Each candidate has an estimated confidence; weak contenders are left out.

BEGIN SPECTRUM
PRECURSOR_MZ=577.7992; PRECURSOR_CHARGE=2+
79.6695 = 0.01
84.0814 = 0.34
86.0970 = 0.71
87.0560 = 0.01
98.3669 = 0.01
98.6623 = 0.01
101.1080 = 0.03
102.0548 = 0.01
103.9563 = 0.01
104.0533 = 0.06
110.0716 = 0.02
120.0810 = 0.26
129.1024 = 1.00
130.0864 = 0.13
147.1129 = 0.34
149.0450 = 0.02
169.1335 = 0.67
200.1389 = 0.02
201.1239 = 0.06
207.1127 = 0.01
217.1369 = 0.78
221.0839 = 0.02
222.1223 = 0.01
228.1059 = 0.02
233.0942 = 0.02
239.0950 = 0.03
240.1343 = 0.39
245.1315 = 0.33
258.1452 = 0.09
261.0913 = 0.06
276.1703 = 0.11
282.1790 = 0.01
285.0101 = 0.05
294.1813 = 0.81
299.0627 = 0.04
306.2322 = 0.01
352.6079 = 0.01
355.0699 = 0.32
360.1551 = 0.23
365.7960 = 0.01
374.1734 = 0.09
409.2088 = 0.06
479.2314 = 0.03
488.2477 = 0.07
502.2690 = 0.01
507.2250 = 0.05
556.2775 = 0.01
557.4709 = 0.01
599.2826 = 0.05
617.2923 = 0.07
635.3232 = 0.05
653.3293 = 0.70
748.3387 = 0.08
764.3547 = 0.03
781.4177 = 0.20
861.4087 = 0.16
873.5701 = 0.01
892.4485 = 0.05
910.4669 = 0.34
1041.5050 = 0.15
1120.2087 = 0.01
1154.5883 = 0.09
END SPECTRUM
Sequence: LMEKPFDFK
Conf.: confident, 99%
Mods: none
Chemical formula: C55H83N11O14S
Calculated mass: 1153.5842 Da
Cleavages seen: 8 of 8
Protein match: Putative Sm-like ribonucleoprotein, core (Modular protein) (NVIE_022540, A0A060HMY4)
Precursor neutral mass: 1153.584 Da
Peaks accounted for: 147.1129 is y1, 294.1813 is y2, 409.2088 is y3, 556.2775 is y4, 653.3293 is y5, 781.4177 is y6, 910.4669 is y7, 1041.5050 is y8, 245.1315 is b2, 374.1734 is b3, 502.2690 is b4, 861.4087 is b7, 129.1024 is y1-H2O, 130.0864 is y1-NH3, 276.1703 is y2-H2O, 635.3232 is y5-H2O, 892.4485 is y7-H2O, 217.1369 is a2, 1154.5883 is precursor, 233.0942 is internal-ME-CO, 240.1343 is internal-EK-H2O, 258.1452 is internal-EK, 261.0913 is internal-ME, 360.1551 is internal-PFD, 488.2477 is internal-KPFD, 507.2250 is internal-PFDF, 84.0814 is immonium K-NH3, 86.0970 is immonium L/I, 101.1080 is immonium K, 102.0548 is immonium E, 104.0533 is immonium M, 120.0810 is immonium F

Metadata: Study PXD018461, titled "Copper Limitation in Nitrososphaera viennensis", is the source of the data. The biological source of the sample is Nitrososphaera viennensis EN76. Sample conditions: strain: EN76; material: cells; treatment: copper limitation (TETA chelator); time: 13 days; extract: TRIzol protein extract. The digest was prepared with trypsin. The mass spectrometer used for acquisition was Q Exactive Plus. Processing: isotope clusters collapsed and converted to charge 1; other peaks left as measured.